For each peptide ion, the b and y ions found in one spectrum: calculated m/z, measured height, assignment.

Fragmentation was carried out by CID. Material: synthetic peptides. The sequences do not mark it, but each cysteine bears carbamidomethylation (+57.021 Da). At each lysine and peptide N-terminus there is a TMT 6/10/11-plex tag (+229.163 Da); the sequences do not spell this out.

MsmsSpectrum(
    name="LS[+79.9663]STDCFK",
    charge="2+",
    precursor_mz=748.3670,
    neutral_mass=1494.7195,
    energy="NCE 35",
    mz=[343.254, 376.276, 493.744, 510.253, 523.344, 577.244, 597.285, 683.375, 798.402, 813.359, 899.449, 973.390, 986.481, 1120.458, 1153.480],
    i=[15, 22, 1, 9, 10, 2, 4, 100, 14, 31, 16, 4, 59, 7, 5],
    ion=["b1", "y1", "y6^2", "b2", "y2", "y7^2", "b3", "y3", "y4", "b5", "y5", "b6", "y6", "b7", "y7"]
)

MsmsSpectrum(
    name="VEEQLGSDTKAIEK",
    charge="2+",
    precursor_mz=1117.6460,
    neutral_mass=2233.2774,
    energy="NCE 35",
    mz=[329.239, 376.276, 458.281, 505.318, 587.324, 618.402, 631.890, 675.406, 689.440, 703.916, 715.382, 760.458, 773.430, 808.948, 824.488, 828.466, 865.490, 885.488, 889.009, 930.012, 953.530, 972.520, 1046.697, 1087.547, 1147.745, 1188.595, 1262.772, 1349.804, 1406.826, 1519.910, 1545.852, 1616.890, 1647.968, 1729.974, 1777.011, 1859.016, 1906.053],
    i=[4, 18, 16, 16, 25, 15, 1, 1, 16, 5, 40, 8, 11, 13, 11, 31, 12, 14, 15, 32, 12, 7, 9, 100, 94, 4, 11, 13, 38, 15, 8, 13, 7, 11, 6, 15, 7],
    ion=["b1", "y1", "b2", "y2", "b3", "y3", "y7^2", "y8^2", "y4", "y9^2", "b4", "y10^2", "b10^2", "b11^2", "y11^2", "b5", "b12^2", "b6", "y12^2", "b13^2", "y13^2", "b7", "y5", "b8", "y6", "b9", "y7", "y8", "y9", "y10", "b10", "b11", "y11", "b12", "y12", "b13", "y13"]
)

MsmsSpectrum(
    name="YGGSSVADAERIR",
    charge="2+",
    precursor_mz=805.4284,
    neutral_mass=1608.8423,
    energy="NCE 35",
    mz=[288.203, 393.234, 444.304, 450.255, 507.276, 508.778, 552.294, 573.347, 580.805, 594.308, 609.315, 644.384, 661.831, 681.341, 718.373, 759.411, 780.409, 830.448, 851.446, 929.516, 966.473, 1016.548, 1037.510, 1166.553, 1217.623, 1322.654, 1435.738],
    i=[9, 8, 12, 3, 8, 3, 3, 3, 3, 7, 9, 85, 8, 5, 32, 13, 11, 1, 5, 1, 100, 1, 3, 15, 3, 3, 5],
    ion=["y2", "b1", "y3", "b2", "b3", "y9^2", "y10^2", "y4", "y11^2", "b4", "y12^2", "y5", "b11^2", "b5", "b12^2", "y6", "b6", "y7", "b7", "y8", "b8", "y9", "b9", "b10", "y12", "b11", "b12"]
)

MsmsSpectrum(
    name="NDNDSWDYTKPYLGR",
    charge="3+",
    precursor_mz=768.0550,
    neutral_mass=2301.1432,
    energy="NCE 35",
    mz=[344.213, 345.224, 459.240, 481.803, 508.288, 532.327, 573.283, 605.341, 613.858, 671.372, 688.310, 775.342, 807.927, 849.412, 865.441, 897.939, 922.462, 961.421, 962.598, 979.470, 1036.012, 1063.646, 1064.523, 1076.448, 1226.709, 1239.512, 1340.559, 1341.736],
    i=[4, 2, 15, 2, 2, 5, 4, 27, 100, 11, 42, 4, 45, 17, 3, 2, 15, 3, 5, 12, 6, 8, 18, 45, 2, 3, 1, 2],
    ion=["b1", "y3", "b2", "y6^2", "y4", "y7^2", "b3", "y5", "y8^2", "y9^2", "b4", "b5", "y11^2", "b10^2", "y12^2", "b11^2", "y13^2", "b6", "y6", "b12^2", "b13^2", "y7", "b14^2", "b7", "y8", "b8", "b9", "y9"]
)

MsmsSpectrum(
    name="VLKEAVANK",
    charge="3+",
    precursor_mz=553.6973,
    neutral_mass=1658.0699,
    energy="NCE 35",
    mz=[188.642, 329.239, 330.716, 376.276, 400.294, 430.756, 442.323, 464.815, 490.319, 500.334, 561.356, 585.387, 609.385, 642.408, 660.424, 665.927, 731.461, 799.581, 860.504, 928.623, 999.660, 1098.729, 1169.766],
    i=[3, 17, 3, 19, 21, 1, 9, 100, 26, 98, 48, 19, 23, 32, 37, 43, 27, 1, 9, 2, 3, 3, 2],
    ion=["y1^2", "b1", "y4^2", "y1", "b3^2", "y6^2", "b2", "b4^2", "y2", "b5^2", "y3", "b7^2", "y7^2", "b8^2", "y4", "y8^2", "y5", "b3", "y6", "b4", "b5", "b6", "b7"]
)

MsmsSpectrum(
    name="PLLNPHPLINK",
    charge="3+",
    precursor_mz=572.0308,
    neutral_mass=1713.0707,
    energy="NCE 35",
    mz=[376.276, 407.273, 440.307, 451.276, 475.803, 490.319, 499.803, 524.329, 553.391, 556.345, 603.403, 612.887, 637.893, 667.434, 669.908, 716.487, 764.487, 813.540, 901.546],
    i=[8, 46, 6, 23, 1, 30, 3, 7, 11, 17, 38, 10, 1, 64, 6, 12, 6, 100, 35],
    ion=["y1", "y5^2", "b2", "b6^2", "y6^2", "y2", "b7^2", "y7^2", "b3", "b8^2", "y3", "b9^2", "y9^2", "b4", "b10^2", "y4", "b5", "y5", "b6"]
)

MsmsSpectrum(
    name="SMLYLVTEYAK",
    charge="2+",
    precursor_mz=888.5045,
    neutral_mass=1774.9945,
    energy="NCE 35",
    mz=[317.202, 376.276, 420.737, 447.313, 448.243, 561.327, 610.376, 724.390, 739.419, 837.474, 840.466, 936.543, 939.535, 1037.590, 1052.619, 1166.633, 1215.682, 1328.766, 1329.696, 1400.733, 1459.807],
    i=[11, 31, 8, 24, 33, 52, 58, 72, 32, 91, 100, 74, 63, 20, 51, 25, 51, 19, 28, 16, 10],
    ion=["b1", "y1", "y5^2", "y2", "b2", "b3", "y3", "b4", "y4", "b5", "y5", "b6", "y6", "b7", "y7", "b8", "y8", "y9", "b9", "b10", "y10"]
)

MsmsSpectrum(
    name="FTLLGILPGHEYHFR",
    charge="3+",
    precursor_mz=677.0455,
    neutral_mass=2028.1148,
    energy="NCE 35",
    mz=[230.127, 322.187, 376.180, 377.239, 444.709, 459.246, 473.220, 478.286, 521.746, 578.288, 591.370, 622.310, 634.830, 639.892, 663.341, 704.454, 719.883, 751.352, 761.476, 776.425, 785.945, 826.949, 854.475, 874.560, 888.411, 928.009, 945.433, 987.644, 1042.485, 1141.718, 1155.569],
    i=[4, 4, 8, 3, 20, 7, 8, 6, 89, 26, 13, 21, 4, 5, 6, 19, 1, 21, 73, 2, 6, 2, 8, 86, 10, 4, 14, 64, 100, 3, 4],
    ion=["y3^2", "y2", "y5^2", "b1", "y6^2", "y3", "y7^2", "b2", "y8^2", "y9^2", "b3", "y4", "y10^2", "b10^2", "y11^2", "b4", "y12^2", "y5", "b5", "y13^2", "b12^2", "y14^2", "b13^2", "b6", "y6", "b14^2", "y7", "b7", "y8", "b9", "y9"]
)

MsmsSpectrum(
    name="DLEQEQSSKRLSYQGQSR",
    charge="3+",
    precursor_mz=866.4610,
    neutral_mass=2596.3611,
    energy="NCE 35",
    mz=[345.197, 447.231, 458.281, 547.789, 575.290, 587.324, 715.382, 726.418, 738.353, 752.406, 769.934, 813.450, 825.385, 830.457, 844.425, 877.479, 886.999, 930.515, 938.469, 942.000, 972.484, 1006.030, 1012.047, 1059.516, 1070.551, 1076.076, 1104.587, 1127.093, 1146.548, 1168.616, 1212.132],
    i=[18, 3, 6, 1, 3, 25, 9, 10, 9, 100, 5, 18, 18, 21, 51, 23, 4, 3, 13, 4, 8, 35, 6, 5, 14, 8, 5, 51, 3, 9, 35],
    ion=["b1", "y4", "b2", "y9^2", "y5", "b3", "b4", "y10^2", "y6", "b9^2", "y11^2", "y12^2", "y7", "b10^2", "b5", "y13^2", "b11^2", "b12^2", "y8", "y14^2", "b6", "y15^2", "b13^2", "b7", "y16^2", "b14^2", "b15^2", "y17^2", "b8", "b16^2", "b17^2"]
)

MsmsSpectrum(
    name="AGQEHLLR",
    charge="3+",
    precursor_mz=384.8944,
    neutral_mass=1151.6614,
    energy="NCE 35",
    mz=[175.119, 269.677, 288.203, 301.207, 334.198, 358.229, 376.698, 401.287, 426.738, 433.240, 486.287, 489.782, 538.346, 615.330, 667.389, 752.389],
    i=[17, 63, 42, 5, 2, 17, 73, 100, 4, 18, 40, 11, 44, 50, 6, 2],
    ion=["y1", "y4^2", "y2", "b1", "y5^2", "b2", "b5^2", "y3", "y7^2", "b6^2", "b3", "b7^2", "y4", "b4", "y5", "b5"]
)